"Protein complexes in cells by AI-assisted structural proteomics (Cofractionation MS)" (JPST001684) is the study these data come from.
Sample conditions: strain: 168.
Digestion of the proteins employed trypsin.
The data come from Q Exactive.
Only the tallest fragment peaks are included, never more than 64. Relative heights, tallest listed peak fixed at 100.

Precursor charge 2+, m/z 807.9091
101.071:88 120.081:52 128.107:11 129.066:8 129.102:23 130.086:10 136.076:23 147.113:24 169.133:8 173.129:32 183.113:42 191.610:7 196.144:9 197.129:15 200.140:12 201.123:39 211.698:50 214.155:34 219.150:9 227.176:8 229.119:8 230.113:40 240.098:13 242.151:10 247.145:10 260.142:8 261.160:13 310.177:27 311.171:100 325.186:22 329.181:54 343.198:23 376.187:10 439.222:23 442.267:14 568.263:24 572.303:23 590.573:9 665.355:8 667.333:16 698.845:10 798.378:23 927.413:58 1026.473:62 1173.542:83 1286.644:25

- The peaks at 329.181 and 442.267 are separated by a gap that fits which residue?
  For a gap of 113.086, the match is leucine or isoleucine (L/I), with residue mass 113.084.

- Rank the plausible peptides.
  VTQLFVEMVEEYK
Estimated confidence: 99%

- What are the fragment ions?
  Imm-Q	101.07
Imm-F	120.08
y1-H2O	129.10
y1-NH3	130.09
Imm-Y	136.08
y1	147.11
a2	173.13
b2-H2O	183.11
b2	201.12
internal QL-CO	214.16
internal FV-CO	219.15
internal VE	229.12
internal TQ	230.11
internal QL	242.15
internal FV	247.15
internal LF	261.16
y2	310.18
b3-H2O	311.17
internal TQL-H2O	325.19
b3	329.18
internal TQL	343.20
internal FVE	376.19
y3	439.22
b4	442.27
y4	568.26
b5-NH3	572.30
y5	667.33
y11-H2O^2	698.85
y6	798.38
y7	927.41
y8	1026.47
y9	1173.54
y10	1286.64

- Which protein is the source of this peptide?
  Pyridoxal 5'-phosphate synthase subunit PdxT (pdxT, P37528), residues 179 to 191.

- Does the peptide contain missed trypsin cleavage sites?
  None were missed.